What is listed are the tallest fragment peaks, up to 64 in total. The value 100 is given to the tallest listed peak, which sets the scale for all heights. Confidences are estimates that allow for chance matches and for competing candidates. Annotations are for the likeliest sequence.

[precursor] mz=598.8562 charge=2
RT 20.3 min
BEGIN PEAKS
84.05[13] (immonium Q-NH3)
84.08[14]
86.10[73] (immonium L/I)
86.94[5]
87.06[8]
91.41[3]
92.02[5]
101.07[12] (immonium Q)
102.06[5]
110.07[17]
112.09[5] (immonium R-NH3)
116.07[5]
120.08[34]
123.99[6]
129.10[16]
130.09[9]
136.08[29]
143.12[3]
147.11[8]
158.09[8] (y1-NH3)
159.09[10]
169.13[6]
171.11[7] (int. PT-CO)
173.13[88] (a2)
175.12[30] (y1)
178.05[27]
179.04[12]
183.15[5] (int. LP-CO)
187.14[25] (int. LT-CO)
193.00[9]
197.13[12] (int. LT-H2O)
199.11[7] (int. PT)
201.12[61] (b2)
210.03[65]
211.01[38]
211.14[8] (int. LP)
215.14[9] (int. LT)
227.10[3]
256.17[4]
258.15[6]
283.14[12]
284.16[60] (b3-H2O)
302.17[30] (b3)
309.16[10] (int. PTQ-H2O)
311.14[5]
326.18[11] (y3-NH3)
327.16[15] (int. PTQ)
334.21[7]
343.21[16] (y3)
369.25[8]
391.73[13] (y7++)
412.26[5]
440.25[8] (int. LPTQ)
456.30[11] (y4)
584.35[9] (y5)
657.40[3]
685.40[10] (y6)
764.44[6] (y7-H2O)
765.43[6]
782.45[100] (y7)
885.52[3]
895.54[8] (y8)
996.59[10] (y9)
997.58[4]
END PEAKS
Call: SLTLPTQLPAR
Chance of being right: 99%
PTMs: none
Backbone bonds with an ion: 8 of 10
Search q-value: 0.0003
From protein: phosphoenolpyruvate carboxylase (PEPC17, I1LCU6)

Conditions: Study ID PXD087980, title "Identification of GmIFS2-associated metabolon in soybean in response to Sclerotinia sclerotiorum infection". Source organism: Glycine max. The study looks for proteins that associate with soybean isoflavone synthase 2 (GmIFS2) in stems infected with Sclerotinia sclerotiorum, to characterise the isoflavonoid metabolon linked to glyceollin biosynthesis. GmIFS2-YFP transgenic plants were pulled down with anti-GFP beads and compared with wild-type extracts spiked with recombinant YFP, with three biological replicates per group. Recorded for this sample: strain: Williams 82; material: stem; genotype: GmIFS2-YFP transgenic; treatment: Sclerotinia sclerotiorum infection; extract: anti-GFP co-immunoprecipitation. The proteins had been digested by trypsin. Run on Q Exactive.